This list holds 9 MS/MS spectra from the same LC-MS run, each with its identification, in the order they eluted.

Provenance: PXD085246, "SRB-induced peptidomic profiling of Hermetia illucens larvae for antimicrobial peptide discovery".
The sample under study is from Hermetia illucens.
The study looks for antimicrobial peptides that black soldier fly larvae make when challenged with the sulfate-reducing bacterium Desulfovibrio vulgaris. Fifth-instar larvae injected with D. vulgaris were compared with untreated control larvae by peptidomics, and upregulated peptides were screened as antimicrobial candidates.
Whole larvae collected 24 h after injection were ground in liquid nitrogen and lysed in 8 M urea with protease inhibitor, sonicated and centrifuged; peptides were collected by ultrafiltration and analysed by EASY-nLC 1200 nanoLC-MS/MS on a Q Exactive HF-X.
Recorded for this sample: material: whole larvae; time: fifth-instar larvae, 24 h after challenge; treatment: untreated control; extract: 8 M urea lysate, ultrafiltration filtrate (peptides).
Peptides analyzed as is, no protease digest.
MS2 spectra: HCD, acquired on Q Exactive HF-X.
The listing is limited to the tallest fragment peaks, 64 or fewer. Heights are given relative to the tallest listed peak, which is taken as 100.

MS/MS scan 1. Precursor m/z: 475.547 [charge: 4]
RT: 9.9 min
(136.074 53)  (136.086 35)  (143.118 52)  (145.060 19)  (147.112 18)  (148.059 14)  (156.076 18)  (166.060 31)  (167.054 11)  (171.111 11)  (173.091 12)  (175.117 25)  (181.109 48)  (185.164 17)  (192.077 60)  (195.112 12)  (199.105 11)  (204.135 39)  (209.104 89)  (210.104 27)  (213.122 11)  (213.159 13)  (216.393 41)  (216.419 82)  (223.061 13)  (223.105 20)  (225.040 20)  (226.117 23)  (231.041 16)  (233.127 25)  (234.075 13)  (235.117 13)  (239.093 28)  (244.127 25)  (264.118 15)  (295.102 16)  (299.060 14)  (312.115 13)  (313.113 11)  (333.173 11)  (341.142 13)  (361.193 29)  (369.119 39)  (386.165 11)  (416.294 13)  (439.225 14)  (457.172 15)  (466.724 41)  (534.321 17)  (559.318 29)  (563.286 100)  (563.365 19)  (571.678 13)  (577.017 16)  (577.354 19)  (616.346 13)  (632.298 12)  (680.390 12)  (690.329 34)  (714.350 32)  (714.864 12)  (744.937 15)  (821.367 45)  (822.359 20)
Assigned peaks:
143.118 a2
171.111 b2
175.117 y1
416.294 y3
534.321 y13^3
559.318 y9^2
563.365 y4
577.017 y14^3
577.354 y14^3+i
616.346 y10^2
680.390 y11^2
Possible identities:
1. AVKIKKNPNNTKFKIR, fairly confident, 90%
Backbone bonds with an ion: 8 of 15
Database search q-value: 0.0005

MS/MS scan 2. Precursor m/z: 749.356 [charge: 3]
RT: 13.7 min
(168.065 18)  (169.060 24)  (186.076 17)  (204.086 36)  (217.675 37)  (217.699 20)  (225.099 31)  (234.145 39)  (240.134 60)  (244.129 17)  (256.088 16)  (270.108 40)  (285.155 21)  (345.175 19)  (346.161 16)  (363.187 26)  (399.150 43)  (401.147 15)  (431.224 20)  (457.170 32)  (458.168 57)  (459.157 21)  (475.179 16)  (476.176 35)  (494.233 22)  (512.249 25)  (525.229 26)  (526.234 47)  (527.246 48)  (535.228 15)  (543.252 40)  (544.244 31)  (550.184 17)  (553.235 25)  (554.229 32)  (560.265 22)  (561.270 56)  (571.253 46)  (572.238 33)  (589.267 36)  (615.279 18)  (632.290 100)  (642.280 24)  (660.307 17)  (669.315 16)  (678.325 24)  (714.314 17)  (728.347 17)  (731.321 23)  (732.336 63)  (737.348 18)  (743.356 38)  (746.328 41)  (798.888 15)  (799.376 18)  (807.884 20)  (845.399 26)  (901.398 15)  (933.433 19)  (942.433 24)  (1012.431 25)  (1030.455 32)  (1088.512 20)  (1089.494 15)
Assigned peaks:
169.060 b2-H2O
234.145 y2
244.129 internal GSV
270.108 internal PGD
345.175 y3-H2O
346.161 y3-NH3
363.187 y3
399.150 internal PGDE
527.246 internal PGDEK
535.228 y5
571.253 b11-NH3^2
632.290 y6
743.356 p-H2O^3
746.328 y7
798.888 b16-H2O^2
799.376 b16-NH3^2
807.884 b16^2
845.399 y8
901.398 b9
933.433 b19-H2O^2
942.433 b19^2
1012.431 b10-H2O
1030.455 b10
1088.512 y11
Possible identities:
1. EGGDGTVREEKGSVVNPGDEKS, fairly confident, 90%
Backbone bonds with an ion: 9 of 21
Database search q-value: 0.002

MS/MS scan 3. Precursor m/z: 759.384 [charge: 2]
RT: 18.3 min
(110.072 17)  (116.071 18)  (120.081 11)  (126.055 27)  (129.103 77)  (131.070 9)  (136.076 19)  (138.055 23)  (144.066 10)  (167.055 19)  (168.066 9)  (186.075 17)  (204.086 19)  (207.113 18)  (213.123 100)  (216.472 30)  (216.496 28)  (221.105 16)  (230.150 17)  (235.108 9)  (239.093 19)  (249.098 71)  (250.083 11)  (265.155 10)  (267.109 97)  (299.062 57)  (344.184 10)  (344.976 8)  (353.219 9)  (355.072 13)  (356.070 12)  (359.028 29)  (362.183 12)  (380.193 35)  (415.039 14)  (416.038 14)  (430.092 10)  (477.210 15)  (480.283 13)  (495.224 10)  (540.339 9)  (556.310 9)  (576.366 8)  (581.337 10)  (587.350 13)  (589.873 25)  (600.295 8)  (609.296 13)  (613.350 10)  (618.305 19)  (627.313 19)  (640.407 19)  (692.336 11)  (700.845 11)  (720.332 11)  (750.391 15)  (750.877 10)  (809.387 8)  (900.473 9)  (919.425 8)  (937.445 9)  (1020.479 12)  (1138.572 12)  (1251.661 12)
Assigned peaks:
110.072 imm. H
120.081 imm. F
249.098 b2-H2O
265.155 y2
267.109 b2
362.183 b3-H2O
380.193 b3
477.210 b4-H2O
480.283 y4
495.224 b4
581.337 y5
618.305 b11-H2O^2
627.313 b11^2
692.336 b12-NH3^2
700.845 b12^2
720.332 b6-H2O
750.391 p-H2O^2
750.877 p-NH3^2
809.387 b7
919.425 b8-H2O
937.445 b8
1020.479 b9-H2O
1138.572 y10
1251.661 y11
Possible identities:
1. EHIDKDAQTKSFV, confident, 99%
Backbone bonds with an ion: 8 of 12
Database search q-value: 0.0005

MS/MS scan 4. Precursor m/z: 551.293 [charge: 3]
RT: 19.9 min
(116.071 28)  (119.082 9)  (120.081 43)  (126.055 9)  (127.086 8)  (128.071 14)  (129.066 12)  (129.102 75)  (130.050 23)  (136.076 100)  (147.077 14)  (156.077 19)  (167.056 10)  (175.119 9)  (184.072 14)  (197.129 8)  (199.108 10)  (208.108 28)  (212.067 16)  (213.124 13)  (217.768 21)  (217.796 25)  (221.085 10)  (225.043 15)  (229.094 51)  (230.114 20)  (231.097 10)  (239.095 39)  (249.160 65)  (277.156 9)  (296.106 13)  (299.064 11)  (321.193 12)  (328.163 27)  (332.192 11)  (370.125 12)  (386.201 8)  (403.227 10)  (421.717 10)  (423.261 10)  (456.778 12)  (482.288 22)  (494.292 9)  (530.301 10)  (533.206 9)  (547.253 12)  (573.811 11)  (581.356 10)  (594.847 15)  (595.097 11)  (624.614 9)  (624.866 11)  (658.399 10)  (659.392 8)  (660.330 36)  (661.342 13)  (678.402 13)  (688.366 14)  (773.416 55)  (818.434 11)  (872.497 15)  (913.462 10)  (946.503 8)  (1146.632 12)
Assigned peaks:
129.066 y1-H2O
130.050 y1-NH3
136.076 imm. Y
147.077 y1
249.160 a2
277.156 b2
332.192 y3
386.201 y4-NH3
403.227 y4
530.301 y10^2
573.811 y11^2
688.366 y13^2
818.434 y8
946.503 y9
1146.632 y11
Possible identities:
1. YITQSLQSAKEAKGQ, confident, 99%
Backbone bonds with an ion: 8 of 14
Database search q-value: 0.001

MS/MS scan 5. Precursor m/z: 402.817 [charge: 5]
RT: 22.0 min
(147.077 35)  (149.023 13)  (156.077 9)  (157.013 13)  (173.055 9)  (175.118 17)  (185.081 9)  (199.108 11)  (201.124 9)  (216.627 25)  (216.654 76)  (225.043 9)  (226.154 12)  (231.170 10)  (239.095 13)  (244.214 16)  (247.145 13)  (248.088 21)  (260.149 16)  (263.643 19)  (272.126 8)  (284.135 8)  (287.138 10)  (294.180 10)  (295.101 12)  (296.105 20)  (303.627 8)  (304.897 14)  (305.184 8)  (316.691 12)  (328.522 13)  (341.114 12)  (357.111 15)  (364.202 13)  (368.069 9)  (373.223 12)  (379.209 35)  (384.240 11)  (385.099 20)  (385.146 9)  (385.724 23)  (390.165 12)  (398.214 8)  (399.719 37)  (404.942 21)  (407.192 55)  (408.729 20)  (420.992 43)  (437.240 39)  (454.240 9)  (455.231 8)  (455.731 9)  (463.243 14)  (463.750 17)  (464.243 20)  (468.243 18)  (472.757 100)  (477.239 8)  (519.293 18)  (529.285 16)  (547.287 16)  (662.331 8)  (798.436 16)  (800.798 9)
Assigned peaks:
147.077 y1
284.135 y2
390.165 b3-NH3
407.192 b3
437.240 y7^2
463.750 y8-H2O^2
464.243 y8-NH3^2
468.243 b8-H2O^2
472.757 y8^2
477.239 b8^2
547.287 internal PKGTY
Possible identities:
1. KYDPKGTYIAAFRKSHQ, fairly confident, 90%
Backbone bonds with an ion: 6 of 16
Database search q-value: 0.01

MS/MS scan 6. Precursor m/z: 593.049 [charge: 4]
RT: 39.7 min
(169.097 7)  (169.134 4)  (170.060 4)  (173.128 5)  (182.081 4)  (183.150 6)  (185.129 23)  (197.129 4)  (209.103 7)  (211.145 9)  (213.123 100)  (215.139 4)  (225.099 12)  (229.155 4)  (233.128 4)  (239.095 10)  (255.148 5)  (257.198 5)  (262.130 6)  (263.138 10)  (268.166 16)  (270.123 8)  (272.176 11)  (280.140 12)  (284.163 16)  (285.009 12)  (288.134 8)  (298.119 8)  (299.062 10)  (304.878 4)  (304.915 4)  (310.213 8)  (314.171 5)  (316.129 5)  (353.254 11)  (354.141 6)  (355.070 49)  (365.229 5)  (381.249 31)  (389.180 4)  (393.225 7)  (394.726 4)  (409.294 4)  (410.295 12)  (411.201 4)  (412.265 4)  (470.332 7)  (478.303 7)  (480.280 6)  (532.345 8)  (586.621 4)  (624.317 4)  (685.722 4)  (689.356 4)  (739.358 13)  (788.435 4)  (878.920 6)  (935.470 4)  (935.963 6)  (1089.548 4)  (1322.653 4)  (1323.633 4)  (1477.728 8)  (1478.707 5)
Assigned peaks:
185.129 b2
314.171 b3
394.726 y6^2
412.265 y3
739.358 y12^2
788.435 y6
878.920 y15^2
935.470 y16^2
935.963 y16^2+i
1089.548 y9
1477.728 y12
Possible identities:
1. ALEWIAAHPYQGEDYNVKKH, fairly confident, 90%
Backbone bonds with an ion: 8 of 19
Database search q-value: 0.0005

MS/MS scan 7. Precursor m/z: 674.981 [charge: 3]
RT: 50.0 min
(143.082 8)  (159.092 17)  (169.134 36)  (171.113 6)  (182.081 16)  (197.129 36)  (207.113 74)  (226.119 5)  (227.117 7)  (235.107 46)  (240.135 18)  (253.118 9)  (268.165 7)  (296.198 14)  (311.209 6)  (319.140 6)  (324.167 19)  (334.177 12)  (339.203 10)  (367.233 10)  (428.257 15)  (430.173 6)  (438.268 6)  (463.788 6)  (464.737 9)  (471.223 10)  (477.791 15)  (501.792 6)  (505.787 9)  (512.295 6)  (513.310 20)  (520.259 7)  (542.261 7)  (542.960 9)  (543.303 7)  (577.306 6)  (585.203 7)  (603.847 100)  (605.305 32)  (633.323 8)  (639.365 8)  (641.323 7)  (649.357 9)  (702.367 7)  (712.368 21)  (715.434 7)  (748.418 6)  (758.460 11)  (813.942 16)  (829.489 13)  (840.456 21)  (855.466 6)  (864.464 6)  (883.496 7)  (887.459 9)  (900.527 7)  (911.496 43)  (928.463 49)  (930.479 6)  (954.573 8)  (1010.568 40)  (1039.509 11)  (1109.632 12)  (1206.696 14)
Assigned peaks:
207.113 a2
227.117 y2
235.107 b2
319.140 internal NGF
324.167 y3
334.177 b3
464.737 y9^2
520.259 y10-NH3^2
605.305 internal PEGAHL
702.367 y7
928.463 y9
1039.509 y10-NH3
Possible identities:
1. SFVADENGFQPEGAHLPHA, fairly confident, 90%
Backbone bonds with an ion: 6 of 18
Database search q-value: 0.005

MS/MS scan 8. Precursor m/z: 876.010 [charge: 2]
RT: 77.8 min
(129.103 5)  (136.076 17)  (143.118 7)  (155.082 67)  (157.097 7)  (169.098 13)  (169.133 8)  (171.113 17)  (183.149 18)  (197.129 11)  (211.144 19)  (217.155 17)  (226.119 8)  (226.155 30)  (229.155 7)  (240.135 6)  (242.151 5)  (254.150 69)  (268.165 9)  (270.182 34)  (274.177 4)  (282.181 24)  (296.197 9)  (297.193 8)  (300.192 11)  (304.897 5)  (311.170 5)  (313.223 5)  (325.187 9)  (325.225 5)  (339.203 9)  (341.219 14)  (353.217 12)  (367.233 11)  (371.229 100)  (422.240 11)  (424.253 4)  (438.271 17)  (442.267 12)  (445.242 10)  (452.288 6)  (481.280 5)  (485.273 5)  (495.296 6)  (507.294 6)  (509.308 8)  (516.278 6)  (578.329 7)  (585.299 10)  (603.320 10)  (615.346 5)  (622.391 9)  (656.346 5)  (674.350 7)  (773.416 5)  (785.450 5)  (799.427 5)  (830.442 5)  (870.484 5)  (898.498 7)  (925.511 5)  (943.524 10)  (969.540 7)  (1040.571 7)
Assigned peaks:
136.076 imm. Y
143.118 a2
171.113 b2
217.155 y2
226.119 internal APG
240.135 internal AAP
242.151 internal VAA
254.150 internal PGV
268.165 internal VAP
270.182 b3
274.177 y3
282.181 internal APL
296.197 internal PVV
313.223 a4
325.187 internal APGV
339.203 internal VAAP
341.219 b4
353.217 y4-H2O
367.233 internal APVV
371.229 y4
438.271 b5
442.267 y5
445.242 internal PLAY
622.391 b7
785.450 b8
925.511 b10-H2O
943.524 b10
1040.571 b11
Possible identities:
1. GIVAPLAYSAPVVAAPGVV, confident, 99%
Backbone bonds with an ion: 12 of 18
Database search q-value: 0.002

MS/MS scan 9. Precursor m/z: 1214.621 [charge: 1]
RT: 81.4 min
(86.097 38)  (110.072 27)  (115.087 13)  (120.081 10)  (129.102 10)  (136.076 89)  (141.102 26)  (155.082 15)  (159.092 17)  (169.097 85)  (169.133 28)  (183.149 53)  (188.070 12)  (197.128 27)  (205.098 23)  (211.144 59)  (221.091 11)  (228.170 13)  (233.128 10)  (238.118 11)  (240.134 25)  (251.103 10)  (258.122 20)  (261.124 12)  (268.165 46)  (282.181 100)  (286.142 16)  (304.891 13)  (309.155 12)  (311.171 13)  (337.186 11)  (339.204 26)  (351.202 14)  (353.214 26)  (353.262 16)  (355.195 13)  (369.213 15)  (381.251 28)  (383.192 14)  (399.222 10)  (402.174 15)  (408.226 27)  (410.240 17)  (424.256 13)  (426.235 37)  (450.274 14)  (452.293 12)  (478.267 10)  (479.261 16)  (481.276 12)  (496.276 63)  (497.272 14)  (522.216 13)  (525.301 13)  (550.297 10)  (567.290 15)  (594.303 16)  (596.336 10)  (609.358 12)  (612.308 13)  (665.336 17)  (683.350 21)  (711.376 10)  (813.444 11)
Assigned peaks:
86.097 imm. L/I
159.092 imm. W
205.098 y1
258.122 b2
402.174 b4
594.303 b6-H2O
612.308 b6
665.336 b7-H2O
683.350 b7
813.444 y7
Possible identities:
1. AWGSPLAVDLW, fairly confident, 90%
Backbone bonds with an ion: 5 of 10
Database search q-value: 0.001